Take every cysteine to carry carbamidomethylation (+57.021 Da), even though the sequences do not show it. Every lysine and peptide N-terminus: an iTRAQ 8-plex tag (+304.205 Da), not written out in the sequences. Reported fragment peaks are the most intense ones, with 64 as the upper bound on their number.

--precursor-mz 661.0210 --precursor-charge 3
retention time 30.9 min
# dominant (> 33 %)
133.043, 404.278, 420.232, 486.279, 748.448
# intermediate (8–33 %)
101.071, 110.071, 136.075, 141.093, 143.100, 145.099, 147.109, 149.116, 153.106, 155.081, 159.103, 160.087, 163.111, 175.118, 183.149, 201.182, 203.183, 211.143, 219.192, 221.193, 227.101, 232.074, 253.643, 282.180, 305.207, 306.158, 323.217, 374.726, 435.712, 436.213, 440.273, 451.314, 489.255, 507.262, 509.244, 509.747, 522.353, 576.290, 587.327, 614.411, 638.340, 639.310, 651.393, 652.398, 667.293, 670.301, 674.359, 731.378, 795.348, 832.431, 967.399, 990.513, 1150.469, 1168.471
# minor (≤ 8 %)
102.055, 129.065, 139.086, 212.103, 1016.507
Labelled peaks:
ion	m/z
E immonium	102.055
C(cam) immonium	133.043
tag ion	305.207
y4^2	374.726
b1	404.278
y1	451.314
y2	522.353
y7^2	576.290
b3	614.411
y3	651.393
internal-PLTDNE	670.301
y4	748.448
Candidate sequences:
  VPLTDNECPEAK - 99%
Chemical formula: C71[13C]14H141N21[15N]2O28S | Calculated monoisotopic mass: 1980.0448 Da | Matched intensity: 29% | Bonds covered: 7 of 11 | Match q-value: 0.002 | Taxon: Penaeus vannamei

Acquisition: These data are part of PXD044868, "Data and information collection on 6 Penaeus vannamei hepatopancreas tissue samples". Taxon: Penaeus vannamei. The protease used was trypsin. For these measurements the instrument was Q Exactive HF.